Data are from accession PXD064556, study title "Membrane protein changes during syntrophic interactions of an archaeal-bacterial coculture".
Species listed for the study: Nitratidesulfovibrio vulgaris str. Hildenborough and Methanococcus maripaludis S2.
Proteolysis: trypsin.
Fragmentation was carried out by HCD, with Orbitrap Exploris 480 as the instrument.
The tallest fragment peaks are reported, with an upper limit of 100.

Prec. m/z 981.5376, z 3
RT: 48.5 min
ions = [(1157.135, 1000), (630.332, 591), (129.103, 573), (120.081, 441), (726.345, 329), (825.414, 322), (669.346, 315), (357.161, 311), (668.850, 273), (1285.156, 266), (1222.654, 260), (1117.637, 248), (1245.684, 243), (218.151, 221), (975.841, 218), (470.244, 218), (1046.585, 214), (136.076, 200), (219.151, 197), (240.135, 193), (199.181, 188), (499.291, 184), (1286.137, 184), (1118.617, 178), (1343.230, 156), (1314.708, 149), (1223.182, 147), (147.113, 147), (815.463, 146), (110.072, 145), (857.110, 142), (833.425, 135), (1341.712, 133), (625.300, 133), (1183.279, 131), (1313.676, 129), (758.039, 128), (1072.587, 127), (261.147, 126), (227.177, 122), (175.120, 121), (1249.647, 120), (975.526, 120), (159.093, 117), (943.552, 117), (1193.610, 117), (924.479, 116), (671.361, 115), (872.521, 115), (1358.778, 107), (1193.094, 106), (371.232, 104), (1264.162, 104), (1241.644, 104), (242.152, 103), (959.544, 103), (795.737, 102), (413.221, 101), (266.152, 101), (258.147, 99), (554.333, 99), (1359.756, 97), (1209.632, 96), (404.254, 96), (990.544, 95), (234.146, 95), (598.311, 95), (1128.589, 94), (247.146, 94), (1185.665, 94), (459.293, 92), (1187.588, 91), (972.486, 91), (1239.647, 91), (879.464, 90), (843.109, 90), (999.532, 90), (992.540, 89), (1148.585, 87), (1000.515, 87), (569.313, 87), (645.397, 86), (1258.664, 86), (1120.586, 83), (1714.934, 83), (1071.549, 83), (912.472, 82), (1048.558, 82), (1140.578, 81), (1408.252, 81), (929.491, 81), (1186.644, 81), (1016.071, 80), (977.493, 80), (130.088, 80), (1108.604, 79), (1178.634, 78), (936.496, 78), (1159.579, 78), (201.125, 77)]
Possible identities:
* KEIGAMPGQFQLSLQELEKQVEAAVAK	0.99
PTMs: none | Elemental formula: C130H216N34O41S | Theoretical neutral mass: 2941.5583 Da | Mass error: +11.1 ppm | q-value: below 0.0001 | Taxon: Nitratidesulfovibrio vulgaris | Precursor neutral mass: 2941.591 Da | Residues whose order the peaks leave open: K1-E2, G4-A5, G8-Q9, F10-Q11, L12-Q15, V21-E22
Peak assignments: 147.11 is y1; 218.15 is y2; 459.29 is y5; 815.46 is y8; 943.55 is y9; 1072.59 is y10; 1185.67 is y11; 1314.71 is y12; 1016.07 is y18++; 1108.60 is y20++; 1157.14 is y21++; 1222.65 is y22++; 1343.23 is y25++; 258.15 is b2; 371.23 is b3; 499.29 is b5; 630.33 is b6; 912.47 is b9; 1187.59 is b11; 879.46 is b16++; 1000.52 is b18++; 1128.59 is b20++; 1313.68 is b24++; 129.10 is y1-H2O; 130.09 is y1-NH3; 201.13 is y2-NH3; 1249.65 is y23-NH3++; 240.14 is b2-H2O; 975.53 is precursor-H2O+++; 975.84 is precursor-NH3+++; 242.15 is int(IGA); 357.16 is int(GAMP); 120.08 is imm F